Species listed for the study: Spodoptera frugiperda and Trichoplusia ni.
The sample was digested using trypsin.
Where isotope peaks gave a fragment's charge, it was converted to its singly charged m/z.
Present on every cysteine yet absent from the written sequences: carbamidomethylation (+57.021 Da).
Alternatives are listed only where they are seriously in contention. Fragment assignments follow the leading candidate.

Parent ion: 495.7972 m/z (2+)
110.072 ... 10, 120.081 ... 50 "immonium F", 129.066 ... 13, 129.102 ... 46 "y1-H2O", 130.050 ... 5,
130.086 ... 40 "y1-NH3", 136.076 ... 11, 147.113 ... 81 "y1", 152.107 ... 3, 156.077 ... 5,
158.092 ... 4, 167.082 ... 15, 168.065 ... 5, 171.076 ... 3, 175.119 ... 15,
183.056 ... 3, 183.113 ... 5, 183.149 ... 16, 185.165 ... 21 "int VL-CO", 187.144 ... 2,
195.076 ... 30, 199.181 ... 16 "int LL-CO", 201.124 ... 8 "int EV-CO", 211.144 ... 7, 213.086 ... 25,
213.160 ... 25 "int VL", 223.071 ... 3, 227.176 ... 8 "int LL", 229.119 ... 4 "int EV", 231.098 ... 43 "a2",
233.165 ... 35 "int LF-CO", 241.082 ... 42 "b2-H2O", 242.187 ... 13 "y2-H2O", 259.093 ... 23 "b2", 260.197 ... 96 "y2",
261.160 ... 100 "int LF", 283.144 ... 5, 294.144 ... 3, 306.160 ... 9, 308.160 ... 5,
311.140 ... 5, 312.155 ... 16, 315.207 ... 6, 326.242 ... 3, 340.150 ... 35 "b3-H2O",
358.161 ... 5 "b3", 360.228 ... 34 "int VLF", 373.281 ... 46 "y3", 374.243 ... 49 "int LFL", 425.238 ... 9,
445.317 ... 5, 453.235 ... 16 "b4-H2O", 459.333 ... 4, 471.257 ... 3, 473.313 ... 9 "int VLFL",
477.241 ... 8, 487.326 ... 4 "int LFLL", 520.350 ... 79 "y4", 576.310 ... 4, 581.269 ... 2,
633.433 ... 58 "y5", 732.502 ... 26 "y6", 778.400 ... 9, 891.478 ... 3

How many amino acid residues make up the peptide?
Its length is 8 residues.

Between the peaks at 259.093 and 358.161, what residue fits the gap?
The spacing of 99.068 matches valine (V), whose residue mass is 99.068.

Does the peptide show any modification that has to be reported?
No reportable modification.

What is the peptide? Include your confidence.
* EEVLFLLK - 0.99

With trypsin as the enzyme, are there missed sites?
Missed sites: 0.